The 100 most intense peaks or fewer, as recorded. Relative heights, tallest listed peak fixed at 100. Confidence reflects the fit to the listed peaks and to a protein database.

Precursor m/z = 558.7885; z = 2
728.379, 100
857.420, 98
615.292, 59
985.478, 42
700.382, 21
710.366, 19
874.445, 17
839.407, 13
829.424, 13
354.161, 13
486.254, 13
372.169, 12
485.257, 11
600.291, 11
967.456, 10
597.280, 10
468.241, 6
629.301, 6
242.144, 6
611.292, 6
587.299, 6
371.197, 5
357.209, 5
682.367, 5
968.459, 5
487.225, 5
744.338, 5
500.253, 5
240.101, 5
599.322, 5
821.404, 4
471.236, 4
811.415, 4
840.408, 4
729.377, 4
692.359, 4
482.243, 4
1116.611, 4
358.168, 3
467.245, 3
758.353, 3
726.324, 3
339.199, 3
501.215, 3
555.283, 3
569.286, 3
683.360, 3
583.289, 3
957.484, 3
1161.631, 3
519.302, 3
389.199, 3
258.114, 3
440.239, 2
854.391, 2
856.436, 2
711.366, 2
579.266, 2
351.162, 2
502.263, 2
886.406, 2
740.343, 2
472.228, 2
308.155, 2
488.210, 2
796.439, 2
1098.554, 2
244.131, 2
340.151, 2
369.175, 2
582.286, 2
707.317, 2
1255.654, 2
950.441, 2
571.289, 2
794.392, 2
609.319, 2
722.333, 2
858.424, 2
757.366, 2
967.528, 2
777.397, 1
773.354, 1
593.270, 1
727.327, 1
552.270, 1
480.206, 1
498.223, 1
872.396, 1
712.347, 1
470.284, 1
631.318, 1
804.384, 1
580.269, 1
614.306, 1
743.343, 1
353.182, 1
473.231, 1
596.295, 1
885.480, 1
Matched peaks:
486.254 → y(4)+
599.322 → y(5)+ +L
389.199 → b(3)+ +EMK
631.318 → b(5)+ +EL
728.379 → b(6)+ +P
857.420 → b(7)+ +E
985.478 → b(8)+ +Q
371.197 → y(3)-H2O+
468.241 → y(4)-H2O+
485.257 → y(8)-H2O++
372.169 → b(3)-NH3+
501.215 → b(4)-NH3+
614.306 → b(5)-NH3+
710.366 → b(6)-H2O+
839.407 → b(7)-H2O+
967.456 → b(8)-H2O+
700.382 → a(6)+
829.424 → a(7)+
957.484 → a(8)+
240.101 → int EQ-H2O
258.114 → int EQ
711.366 → b(6)-H2O+ 13C
729.377 → b(6)+ 13C
840.408 → b(7)-H2O+ 13C
858.424 → b(7)+ 13C
968.459 → b(8)-H2O+ 13C
Best hit: EMKELPEQL 85%; or KEVEELEQL 10%
Mods: none; Error: +8.2 ppm; Share of listed intensity explained: 58%; Protein: Scaffold attachment factor B1 (SAFB, Q15424); Location: 170-178; Organism: Homo sapiens; Precursor neutral mass: 1115.562 Da; Order not fixed by the main ion series: E1-K3

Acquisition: Taxon: Homo sapiens. The study maps the HLA class I immunopeptidome of mesothelioma to find candidate vaccine antigens such as cancer-testis antigens, endogenous retrovirus peptides and modified peptides. This deposit holds four pleural effusion cell samples, one per patient with epithelioid mesothelioma, each analysed once; there is no control group. Sample details: material: pleural effusion cells; clinical group: epithelioid malignant pleural mesothelioma; extract: HLA class I peptides (W6/32 immunoprecipitation). The samples were not digested with a protease. The measurements were made on Bruker Daltonics timsTOF series.